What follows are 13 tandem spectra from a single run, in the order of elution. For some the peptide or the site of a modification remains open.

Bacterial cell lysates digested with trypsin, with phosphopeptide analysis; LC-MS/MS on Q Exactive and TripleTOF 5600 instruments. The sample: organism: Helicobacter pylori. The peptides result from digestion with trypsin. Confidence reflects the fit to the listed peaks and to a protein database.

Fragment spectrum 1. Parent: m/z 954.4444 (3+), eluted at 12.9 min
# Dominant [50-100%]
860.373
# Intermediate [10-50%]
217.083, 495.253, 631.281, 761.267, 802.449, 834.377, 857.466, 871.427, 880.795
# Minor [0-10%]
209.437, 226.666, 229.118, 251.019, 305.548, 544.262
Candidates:
#1 TDLDVSLLN[+0.9840]GAGVDGLGSNTTPTNNDDGK (confidence 45%)
#2 TDLDVSLLNGAGVDGLGSN[+0.9840]TTPTNNDDGK (confidence 10%)
Peaks accounted for, assuming the first:
860.373: y8
217.083: b2
544.262: b5
631.281: b6
857.466: b8
229.118: internal DL

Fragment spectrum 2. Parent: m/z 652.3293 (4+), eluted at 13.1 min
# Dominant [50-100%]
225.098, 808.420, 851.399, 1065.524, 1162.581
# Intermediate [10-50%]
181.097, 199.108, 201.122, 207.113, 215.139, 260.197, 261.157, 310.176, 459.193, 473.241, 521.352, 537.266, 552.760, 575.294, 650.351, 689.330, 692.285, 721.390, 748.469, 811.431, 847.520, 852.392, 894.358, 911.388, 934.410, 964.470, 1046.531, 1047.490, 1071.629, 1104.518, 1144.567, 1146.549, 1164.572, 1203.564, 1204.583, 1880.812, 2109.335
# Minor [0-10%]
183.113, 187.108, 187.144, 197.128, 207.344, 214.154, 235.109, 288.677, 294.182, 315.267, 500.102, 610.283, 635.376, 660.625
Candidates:
#1 SHN[+0.9840]QHSIEIGVQIPTIYNTYYK (confidence 70%)
#2 SHNQ[+0.9840]HSIEIGVQIPTIYNTYYK (confidence 20%)
Same sequence; the site is what is uncertain.
Peaks accounted for, assuming the first:
310.176: y2
473.241: y3
851.399: y6
964.470: y7
1065.524: y8
1162.581: y9
225.098: b2
692.285: b6
934.410: b8
1047.490: b9
1104.518: b10
552.760: b10 2+
1203.564: b11
1144.567: y9-H2O
459.193: b8-NH3 2+
181.097: internal PT-H2O
183.113: internal SI-H2O
187.144: internal TI-CO
197.128: internal TI-H2O
199.108: internal PT
201.122: internal SI
215.139: internal TI

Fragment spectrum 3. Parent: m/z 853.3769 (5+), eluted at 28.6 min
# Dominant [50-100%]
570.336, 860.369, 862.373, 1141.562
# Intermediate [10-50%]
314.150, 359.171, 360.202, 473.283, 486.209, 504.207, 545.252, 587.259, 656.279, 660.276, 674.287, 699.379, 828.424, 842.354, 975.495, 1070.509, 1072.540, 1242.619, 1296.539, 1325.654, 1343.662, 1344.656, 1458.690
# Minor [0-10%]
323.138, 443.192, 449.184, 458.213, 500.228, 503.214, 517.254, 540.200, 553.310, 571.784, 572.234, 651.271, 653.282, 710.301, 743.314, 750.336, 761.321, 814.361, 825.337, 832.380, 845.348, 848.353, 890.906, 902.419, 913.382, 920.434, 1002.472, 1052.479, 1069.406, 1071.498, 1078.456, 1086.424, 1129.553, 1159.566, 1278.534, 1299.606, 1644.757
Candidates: no reliable match

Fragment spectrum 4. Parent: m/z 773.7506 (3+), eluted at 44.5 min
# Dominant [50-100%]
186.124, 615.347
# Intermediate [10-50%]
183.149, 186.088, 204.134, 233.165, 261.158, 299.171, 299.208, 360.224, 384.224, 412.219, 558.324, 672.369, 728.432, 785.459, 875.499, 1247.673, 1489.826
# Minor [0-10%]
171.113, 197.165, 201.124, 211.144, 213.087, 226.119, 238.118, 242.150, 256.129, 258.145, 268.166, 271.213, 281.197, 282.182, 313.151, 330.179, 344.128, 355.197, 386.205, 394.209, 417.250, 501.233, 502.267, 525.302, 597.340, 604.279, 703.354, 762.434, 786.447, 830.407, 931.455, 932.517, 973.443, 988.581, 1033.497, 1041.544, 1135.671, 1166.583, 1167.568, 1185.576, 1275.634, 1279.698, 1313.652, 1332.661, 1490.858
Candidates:
#1 [+57.0215]-AGLSDSNKPIGSFLFLGPTGVGK (confidence 75%)
Peaks accounted for:
204.134: y2
360.224: y4
558.324: y6
615.347: y7
728.432: y8
875.499: y9
988.581: y10
1279.698: y13
1489.826: y15
186.088: b2
299.171: b3
386.205: b4
501.233: b5
830.407: b8
186.124: y2-H2O
597.340: y7-H2O
1166.583: b12-H2O
1167.568: b12-NH3
1313.652: b13-H2O
171.113: internal GL
183.149: internal PI-CO
201.124: internal LS
211.144: internal PI
233.165: internal FL-CO
238.118: internal GPT-H2O
256.129: internal GPT
258.145: internal GLS
261.158: internal FL
268.166: internal PIG
313.151: internal GPTG
330.179: internal SNK
355.197: internal PIGS
412.219: internal PTGVG
502.267: internal PIGSF

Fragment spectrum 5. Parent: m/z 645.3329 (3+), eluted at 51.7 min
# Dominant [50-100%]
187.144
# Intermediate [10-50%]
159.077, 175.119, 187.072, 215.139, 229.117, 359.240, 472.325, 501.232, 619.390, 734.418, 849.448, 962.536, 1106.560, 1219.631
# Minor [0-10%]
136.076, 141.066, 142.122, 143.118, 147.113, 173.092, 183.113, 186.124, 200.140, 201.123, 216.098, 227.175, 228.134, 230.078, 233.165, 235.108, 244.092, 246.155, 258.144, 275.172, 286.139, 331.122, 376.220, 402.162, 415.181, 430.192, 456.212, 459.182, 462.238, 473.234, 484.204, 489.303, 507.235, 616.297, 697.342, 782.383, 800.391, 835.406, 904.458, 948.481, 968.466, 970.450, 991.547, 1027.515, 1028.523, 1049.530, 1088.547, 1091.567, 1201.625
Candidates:
#1 GEVKVN[+0.9840]TNELDDFIIAR (confidence 55%)
#2 GEVKVNTN[+0.9840]ELDDFIIAR (confidence 30%)
Peaks accounted for, assuming the first:
175.119: y1
246.155: y2
359.240: y3
472.325: y4
619.390: y5
734.418: y6
849.448: y7
962.536: y8
1091.567: y9
187.072: b2
286.139: b3
159.077: a2
258.144: a3
331.122: internal N[+0.9840]TN
430.192: internal VN[+0.9840]TN

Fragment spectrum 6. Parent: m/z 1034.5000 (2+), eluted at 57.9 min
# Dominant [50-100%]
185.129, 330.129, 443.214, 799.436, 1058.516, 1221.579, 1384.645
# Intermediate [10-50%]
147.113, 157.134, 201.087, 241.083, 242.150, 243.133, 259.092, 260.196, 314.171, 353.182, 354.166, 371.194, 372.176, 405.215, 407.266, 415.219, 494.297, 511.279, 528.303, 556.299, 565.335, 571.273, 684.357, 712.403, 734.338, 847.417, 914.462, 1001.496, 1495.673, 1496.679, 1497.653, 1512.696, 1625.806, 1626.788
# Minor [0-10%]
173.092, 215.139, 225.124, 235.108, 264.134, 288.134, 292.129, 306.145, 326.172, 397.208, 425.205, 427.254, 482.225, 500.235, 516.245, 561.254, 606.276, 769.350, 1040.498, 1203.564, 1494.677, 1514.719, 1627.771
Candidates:
#1 IAEELQYYGSN[+0.9840]SFASFIK (confidence 99%)
Peaks accounted for:
147.113: y1
260.196: y2
407.266: y3
494.297: y4
565.335: y5
712.403: y6
799.436: y7
914.462: y8
1001.496: y9
1058.516: y10
1221.579: y11
1384.645: y12
1512.696: y13
185.129: b2
314.171: b3
443.214: b4
556.299: b5
684.357: b6
847.417: b7
1040.498: y10-H2O
1203.564: y11-H2O
1495.673: y13-NH3
425.205: b4-H2O
157.134: a2
415.219: a4
528.303: a5
173.092: internal AE-CO
201.087: internal AE
215.139: internal EL-CO
225.124: internal EL-H2O
235.108: internal SF
241.083: internal EE-H2O
242.150: internal LQ
243.133: internal EL
259.092: internal EE
264.134: internal QY-CO
288.134: internal SFA-H2O
292.129: internal QY
306.145: internal SFA
330.129: internal AEE
353.182: internal ELQ-H2O
354.166: internal EEL-H2O
371.194: internal ELQ
372.176: internal EEL
405.215: internal LQY
500.235: internal EELQ
1496.679: y13-NH3 isotope

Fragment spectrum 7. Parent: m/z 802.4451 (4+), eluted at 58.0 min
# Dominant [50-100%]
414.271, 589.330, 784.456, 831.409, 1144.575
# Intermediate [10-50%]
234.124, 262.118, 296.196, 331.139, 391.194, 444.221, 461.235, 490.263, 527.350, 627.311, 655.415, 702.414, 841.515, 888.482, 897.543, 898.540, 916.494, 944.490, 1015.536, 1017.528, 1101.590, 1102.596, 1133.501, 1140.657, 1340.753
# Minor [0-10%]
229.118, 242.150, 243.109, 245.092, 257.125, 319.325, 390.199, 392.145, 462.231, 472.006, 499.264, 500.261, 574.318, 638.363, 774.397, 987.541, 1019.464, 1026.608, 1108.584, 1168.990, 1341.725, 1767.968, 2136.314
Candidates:
#1 NRLDQFGLAEPVVIQQGKEEISVQLPGIK with an M+1 precursor (confidence 85%)
Peaks accounted for:
414.271: y4
527.350: y5
655.415: y6
841.515: y8
1340.753: y12
499.264: b4
627.311: b5
774.397: b6
831.409: b7
944.490: b8
1015.536: b9
1144.575: b10
916.494: a8
987.541: a9
242.150: internal GLA
296.196: internal PVV

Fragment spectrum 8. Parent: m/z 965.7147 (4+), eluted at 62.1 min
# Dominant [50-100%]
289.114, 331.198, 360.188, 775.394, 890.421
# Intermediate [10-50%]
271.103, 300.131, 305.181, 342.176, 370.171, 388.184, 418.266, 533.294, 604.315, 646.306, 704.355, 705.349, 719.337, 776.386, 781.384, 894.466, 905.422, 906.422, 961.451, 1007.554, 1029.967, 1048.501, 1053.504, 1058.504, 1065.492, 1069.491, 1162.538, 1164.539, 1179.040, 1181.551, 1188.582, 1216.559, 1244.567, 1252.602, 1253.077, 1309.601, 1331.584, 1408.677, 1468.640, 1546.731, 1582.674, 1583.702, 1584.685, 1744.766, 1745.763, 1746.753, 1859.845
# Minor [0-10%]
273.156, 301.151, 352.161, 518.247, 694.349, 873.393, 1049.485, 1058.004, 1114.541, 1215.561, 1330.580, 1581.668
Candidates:
#1 QASITMGPSGDSGAATAFLDAALAQHVFN[-17.0265]SANAGNDLSAK (confidence 10%)
#2 QASITMGPSGDSGAATAFLDAALAQHVFNSAN[-17.0265]AGNDLSAK (confidence 10%)
#3 QASITMGPSGDSGAATAFLDAALAQ[-17.0265]HVFNSANAGNDLSAK (confidence 5%)
Same sequence; the site is what is uncertain.
Peaks accounted for, assuming the first:
305.181: y3
418.266: y4
533.294: y5
704.355: y7
775.394: y8
646.306: y13 2+
1331.584: b15
961.451: precursor-NH3 4+

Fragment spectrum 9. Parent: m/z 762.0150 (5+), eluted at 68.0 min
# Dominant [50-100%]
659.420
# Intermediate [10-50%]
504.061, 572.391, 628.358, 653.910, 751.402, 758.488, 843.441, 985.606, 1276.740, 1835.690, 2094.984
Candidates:
#1 KIQEVTGRPFVMANNLIEATQSTGAYVQVSGVLKR with an M+1 precursor (confidence 60%)
Peaks accounted for:
572.391: y5
659.420: y6
758.488: y7
985.606: y9
1276.740: y12
628.358: b11 2+
843.441: b15 2+

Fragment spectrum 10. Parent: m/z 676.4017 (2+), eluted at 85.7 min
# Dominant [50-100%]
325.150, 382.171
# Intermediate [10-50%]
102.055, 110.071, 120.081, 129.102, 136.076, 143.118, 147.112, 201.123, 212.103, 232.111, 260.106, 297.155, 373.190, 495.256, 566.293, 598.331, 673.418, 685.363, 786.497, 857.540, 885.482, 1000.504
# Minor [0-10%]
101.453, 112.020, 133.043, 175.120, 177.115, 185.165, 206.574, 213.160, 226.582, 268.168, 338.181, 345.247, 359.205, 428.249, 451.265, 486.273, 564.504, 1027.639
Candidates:
#1 GN[-17.0265]GLGLALSLQVVK (confidence 70%)
Peaks accounted for:
147.112: y1
345.247: y3
673.418: y6
786.497: y7
857.540: y8
1027.639: y10
325.150: b4
382.171: b5
495.256: b6
566.293: b7
129.102: y1-H2O
297.155: a4
428.249: internal SLQV

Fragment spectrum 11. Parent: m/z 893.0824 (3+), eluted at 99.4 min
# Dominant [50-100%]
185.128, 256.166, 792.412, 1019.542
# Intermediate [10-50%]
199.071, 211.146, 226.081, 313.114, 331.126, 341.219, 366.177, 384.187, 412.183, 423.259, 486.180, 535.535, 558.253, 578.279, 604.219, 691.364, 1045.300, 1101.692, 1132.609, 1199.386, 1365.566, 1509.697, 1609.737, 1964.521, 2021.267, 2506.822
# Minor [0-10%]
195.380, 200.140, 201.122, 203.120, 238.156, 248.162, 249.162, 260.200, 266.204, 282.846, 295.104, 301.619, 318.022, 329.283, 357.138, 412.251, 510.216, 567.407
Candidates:
#1 ENSVQSSFESADTYLNITLNDTTK (confidence 90%)
Peaks accounted for:
248.162: y2
578.279: y5
691.364: y6
792.412: y7
1019.542: y9
331.126: b3
558.253: b5
226.081: b2-H2O
313.114: b3-H2O
412.183: b4-H2O
341.219: internal LNI

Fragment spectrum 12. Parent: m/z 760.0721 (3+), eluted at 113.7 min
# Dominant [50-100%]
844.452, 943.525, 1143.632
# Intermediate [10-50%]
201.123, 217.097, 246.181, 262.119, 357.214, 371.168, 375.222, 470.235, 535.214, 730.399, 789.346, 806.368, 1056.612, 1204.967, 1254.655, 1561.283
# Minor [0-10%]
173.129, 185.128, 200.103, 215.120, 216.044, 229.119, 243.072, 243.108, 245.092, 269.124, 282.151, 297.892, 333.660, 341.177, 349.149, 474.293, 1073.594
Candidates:
#1 FNSADISALAQSLINQQVEVK with an M+3 precursor (confidence 90%)
Peaks accounted for:
246.181: y2
375.222: y3
474.293: y4
844.452: y7
262.119: b2
349.149: b3
535.214: b5
806.368: b8
357.214: y3-H2O
245.092: b2-NH3
789.346: b8-NH3
173.129: internal IS-CO
185.128: internal AL
200.103: internal AQ
201.123: internal IS
229.119: internal DI
243.108: internal NQ
371.168: internal NQQ
470.235: internal NQQV

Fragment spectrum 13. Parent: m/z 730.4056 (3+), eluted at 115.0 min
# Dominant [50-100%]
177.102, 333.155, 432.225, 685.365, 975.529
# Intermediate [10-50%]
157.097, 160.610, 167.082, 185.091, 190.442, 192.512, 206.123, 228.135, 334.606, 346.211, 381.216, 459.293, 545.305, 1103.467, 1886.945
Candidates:
#1 [+57.0215]-FQVISALPSLTGSVC[+57.0215]LLQAK (confidence 40%)
Peaks accounted for:
346.211: y3
459.293: y4
975.529: y9
333.155: b2
432.225: b3
545.305: b4
685.365: b6-H2O
177.102: a1
157.097: internal PS-CO
167.082: internal PS-H2O
185.091: internal PS
228.135: internal QV